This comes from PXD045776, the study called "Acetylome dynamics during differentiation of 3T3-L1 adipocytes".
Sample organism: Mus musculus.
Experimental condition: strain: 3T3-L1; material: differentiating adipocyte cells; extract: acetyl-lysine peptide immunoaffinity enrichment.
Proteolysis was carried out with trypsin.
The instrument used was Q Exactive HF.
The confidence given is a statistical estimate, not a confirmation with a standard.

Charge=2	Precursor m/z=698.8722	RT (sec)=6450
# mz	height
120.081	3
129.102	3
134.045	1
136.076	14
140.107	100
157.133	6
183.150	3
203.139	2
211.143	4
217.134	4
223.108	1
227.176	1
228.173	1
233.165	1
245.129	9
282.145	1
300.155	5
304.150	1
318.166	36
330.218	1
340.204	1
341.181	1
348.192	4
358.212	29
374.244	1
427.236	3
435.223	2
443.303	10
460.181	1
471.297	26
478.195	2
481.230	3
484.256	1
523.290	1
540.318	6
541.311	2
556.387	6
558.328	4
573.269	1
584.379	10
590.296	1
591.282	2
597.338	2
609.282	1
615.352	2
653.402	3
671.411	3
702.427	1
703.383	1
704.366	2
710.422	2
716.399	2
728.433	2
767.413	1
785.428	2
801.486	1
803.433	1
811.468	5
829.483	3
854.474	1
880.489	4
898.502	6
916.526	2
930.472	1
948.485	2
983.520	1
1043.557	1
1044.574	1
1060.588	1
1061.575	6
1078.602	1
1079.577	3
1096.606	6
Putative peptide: IPFLLSGTSYK[Propionyl]D
How sure: fairly high
Modifications: propionylation on K11; Mass error: +0.9 ppm; Explained intensity: 55%; Bonds covered: 10 of 11; Protein match: Trifunctional enzyme subunit beta, mitochondrial (Hadhb, Q99JY0); Taxon: Mus musculus; Neutral mass: 1395.730 Da; Cleavage: one end was not made by the enzyme; Order taken from the database: I1-P2
Peak assignments: y1 134.045, y2 318.166, y3 481.230, b2 211.143, b3 358.212, b4 471.297, b5 584.379, b6 671.411, b7 728.433, b8 829.483, b9 916.526, b10 1079.577, y2-18 300.155, b3-18 340.204, b6-18 653.402, b7-18 710.422, b8-18 811.468, b9-18 898.502, b10-18 1061.575, a2 183.150, a3 330.218, a4 443.303, a5 556.387, a8 801.486, internal PF-28 217.134, internal LL 227.176, internal PF 245.129, internal YK[Propionyl] 348.192, internal FLL 374.244, internal SYK[Propionyl] 435.223, internal PFLLS 558.328, internal PFLLSG 615.352, F immonium 120.081, Y immonium 136.076